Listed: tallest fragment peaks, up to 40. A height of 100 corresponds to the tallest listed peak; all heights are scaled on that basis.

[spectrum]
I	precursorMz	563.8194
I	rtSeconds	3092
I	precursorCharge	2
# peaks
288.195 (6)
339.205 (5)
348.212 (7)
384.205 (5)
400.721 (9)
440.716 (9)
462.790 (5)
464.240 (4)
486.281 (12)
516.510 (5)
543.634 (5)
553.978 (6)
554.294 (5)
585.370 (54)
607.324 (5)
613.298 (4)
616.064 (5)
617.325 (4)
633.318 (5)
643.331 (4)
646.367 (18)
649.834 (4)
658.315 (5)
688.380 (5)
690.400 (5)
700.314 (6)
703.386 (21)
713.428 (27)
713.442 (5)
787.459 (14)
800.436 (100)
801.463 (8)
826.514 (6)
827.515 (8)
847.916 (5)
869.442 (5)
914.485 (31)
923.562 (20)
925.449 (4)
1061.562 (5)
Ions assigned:
646.367: y5
703.386: y6 +G
800.436: y7 +P
400.721: y7++
914.485: y8 +N
Likeliest peptide: VLNPGTWALR - good, 90%
Monoisotopic mass: 1125.6295 Da
Precursor error: -4.6 ppm
From protein: Laminin subunit alpha-5 (LAMA5, O15230)
Protein positions: 990-999
Organism: Homo sapiens
Order not shown by the fragments: V1-L2, T6-R10

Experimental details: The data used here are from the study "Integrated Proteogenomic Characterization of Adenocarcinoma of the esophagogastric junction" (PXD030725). Origin (species): Homo sapiens. Experimental condition: material: esophagogastric junction tissue. The peptides come from proteins digested with trypsin. Instrument of acquisition: autoflex.